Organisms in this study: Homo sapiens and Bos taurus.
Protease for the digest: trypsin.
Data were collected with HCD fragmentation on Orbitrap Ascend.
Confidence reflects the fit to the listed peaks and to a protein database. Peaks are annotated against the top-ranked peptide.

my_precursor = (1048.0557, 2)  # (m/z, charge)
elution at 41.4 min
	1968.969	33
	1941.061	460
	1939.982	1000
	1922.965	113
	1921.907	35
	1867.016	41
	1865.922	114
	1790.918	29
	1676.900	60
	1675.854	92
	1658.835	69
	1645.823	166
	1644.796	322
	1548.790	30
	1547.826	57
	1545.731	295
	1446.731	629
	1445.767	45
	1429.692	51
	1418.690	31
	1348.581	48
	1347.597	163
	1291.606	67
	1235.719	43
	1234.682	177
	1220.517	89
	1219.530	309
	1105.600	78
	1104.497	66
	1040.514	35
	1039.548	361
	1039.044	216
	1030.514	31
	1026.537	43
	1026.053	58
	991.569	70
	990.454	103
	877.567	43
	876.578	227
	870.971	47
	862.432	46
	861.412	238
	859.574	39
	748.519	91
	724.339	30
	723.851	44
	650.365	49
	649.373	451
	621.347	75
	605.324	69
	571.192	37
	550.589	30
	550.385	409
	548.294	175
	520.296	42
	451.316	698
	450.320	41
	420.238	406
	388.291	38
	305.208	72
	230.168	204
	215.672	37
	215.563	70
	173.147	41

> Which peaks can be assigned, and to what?
451.316  y1 +K[TMTpro]
550.385  y2 +V
748.519  y4 +VV
876.578  y5 +Q
1234.682  y8 +END
1547.826  y11 +TPD
1675.854  y12 +Q
420.238  b1 +[TMTpro]-D
548.294  b2 +Q
861.412  b5 +TPD
990.454  b6 +E
1104.497  b7 +N
1219.530  b8 +D
1347.597  b9 +Q
1545.731  b11 +VV
1644.796  b12 +V
1658.835  y12-NH3
520.296  a2
621.347  a3
1039.044  parent-H2O^2
1039.548  parent-NH3^2
571.192  internal PDEND

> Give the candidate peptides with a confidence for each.
[TMTpro]-DQTPDENDQVVVK[TMTpro]
Chance of being right: 99%

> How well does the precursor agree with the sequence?
The theoretical m/z is 1048.0618, which gives an error of -5.8 ppm.

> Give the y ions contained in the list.
y1, y2, y4, y5, y8, y11 and y12.

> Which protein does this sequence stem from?
Insulin-like growth factor 2 mRNA-binding protein 3 (IGF2BP3, O00425, Homo sapiens), residues 526 to 538; it is shared, with other genes numbering 1.

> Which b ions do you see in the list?
b1, b2, b5, b6, b7, b8, b9, b11 and b12.